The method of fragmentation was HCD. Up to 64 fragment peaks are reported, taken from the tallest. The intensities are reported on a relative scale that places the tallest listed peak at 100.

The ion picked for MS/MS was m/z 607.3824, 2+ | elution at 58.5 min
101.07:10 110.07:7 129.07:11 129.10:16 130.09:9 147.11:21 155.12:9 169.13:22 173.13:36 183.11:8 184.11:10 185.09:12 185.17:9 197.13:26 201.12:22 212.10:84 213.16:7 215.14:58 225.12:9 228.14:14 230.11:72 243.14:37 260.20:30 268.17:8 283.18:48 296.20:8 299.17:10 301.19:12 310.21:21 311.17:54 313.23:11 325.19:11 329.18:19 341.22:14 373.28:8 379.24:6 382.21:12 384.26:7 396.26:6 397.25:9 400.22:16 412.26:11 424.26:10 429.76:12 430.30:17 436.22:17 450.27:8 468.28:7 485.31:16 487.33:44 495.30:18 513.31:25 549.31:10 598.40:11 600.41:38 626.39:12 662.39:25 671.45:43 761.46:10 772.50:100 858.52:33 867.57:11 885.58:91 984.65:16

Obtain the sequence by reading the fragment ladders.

With a charge of 2+, the precursor at m/z 607.3824 amounts to 1212.750 Da as a neutral molecule.

y series, read from the C-terminus, starting from water plus a proton (19.018):
y1 147.11: +128.09 = K
y2 260.20: +113.09 = L/I
y3 373.28: +113.08 = L/I
y4 430.30: +57.02 = G
y5 487.33: +57.03 = G
y6 600.41: +113.08 = L/I
y7 671.45: +71.04 = A
y8 772.50: +101.05 = T
y9 885.58: +113.08 = L/I
y10 984.65: +99.07 = V
From: last y ion; to: whole peptide (MH+); difference: 229.11 = tentatively Q + T, order unknown

From the N-terminus, the b series, with one proton (1.007) as its origin:
b 129.07: +128.06 = tentatively Q, or A + G, order unknown
b 230.11: +101.04 = T
b 329.18: +99.07 = V

Partial sequence: [128.06]TVLTALGGLLK. Each L may be isoleucine.

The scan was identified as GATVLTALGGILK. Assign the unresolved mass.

GA accounts for the 128.06 gap (calc. 128.059).
The whole peptide comes to 1212.744 Da, against 1212.750 measured.

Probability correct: 99%
Interpreted peaks: 101.07 = a2, 129.07 = b2, 129.10 = y1-H2O, 130.09 = y1-NH3, 147.11 = y1, 173.13 = int(TV-CO), 183.11 = int(TV-H2O), 185.17 = int(VL-CO), 197.13 = int(LT-H2O), 201.12 = int(TV), 212.10 = b3-H2O, 213.16 = int(VL), 215.14 = int(LT), 228.14 = int(LGG), 230.11 = b3, 260.20 = y2, 299.17 = int(ALGG), 301.19 = a4, 311.17 = b4-H2O, 329.18 = b4, 341.22 = int(LGGI), 373.28 = y3, 424.26 = b5-H2O, 430.30 = y4, 487.33 = y5, 600.41 = y6, 671.45 = y7, 772.50 = y8, 867.57 = y9-H2O, 885.58 = y9, 984.65 = y10